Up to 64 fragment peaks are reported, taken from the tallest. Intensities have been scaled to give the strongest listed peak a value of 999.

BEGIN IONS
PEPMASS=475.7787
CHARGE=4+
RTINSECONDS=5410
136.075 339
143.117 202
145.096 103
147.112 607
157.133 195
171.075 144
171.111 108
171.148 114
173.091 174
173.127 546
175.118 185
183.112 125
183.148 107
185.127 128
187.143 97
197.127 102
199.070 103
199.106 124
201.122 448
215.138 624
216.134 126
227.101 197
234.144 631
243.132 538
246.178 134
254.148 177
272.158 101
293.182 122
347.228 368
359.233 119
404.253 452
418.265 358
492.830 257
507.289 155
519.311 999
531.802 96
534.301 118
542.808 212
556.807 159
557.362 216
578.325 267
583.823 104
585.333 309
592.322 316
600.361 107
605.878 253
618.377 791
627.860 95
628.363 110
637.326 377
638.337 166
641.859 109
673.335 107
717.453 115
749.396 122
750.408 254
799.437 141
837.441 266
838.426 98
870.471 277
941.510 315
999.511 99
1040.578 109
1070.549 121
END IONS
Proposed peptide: LEAARKDGSIAAVVTALSK (confidence 99%)
Elemental formula: C82H146N24O27; Calculated monoisotopic mass: 1899.0789 Da; Precursor mass error: +3.6 ppm; Share of listed intensity explained: 52%; Bonds covered: 9 of 18; Order not shown by the fragments: L1-E2, A3-A11
Peak labels:
147.112  y1
234.144  y2
347.228  y3
418.265  y4
519.311  y5
618.377  y6
717.453  y7
359.233  y7(2+)
243.132  b2
556.807  b11(2+)
592.322  b12(2+)
641.859  b13(2+)
585.333  b18(3+)
216.134  y2-H2O
201.122  y4-NH3(2+)
600.361  y6-H2O
215.138  a2
143.117  internal AV-CO
145.096  internal TA-CO
157.133  internal IA-CO
171.111  internal AV
173.091  internal TA
185.127  internal IA
254.148  internal SIA-H2O
272.158  internal SIA

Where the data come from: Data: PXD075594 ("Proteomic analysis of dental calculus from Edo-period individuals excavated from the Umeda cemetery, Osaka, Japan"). Sample details: organism: Homo sapiens; material: dental calculus (archaeological). For digestion, trypsin was used. Recorded with HCD fragmentation (instrument: Q Exactive Plus).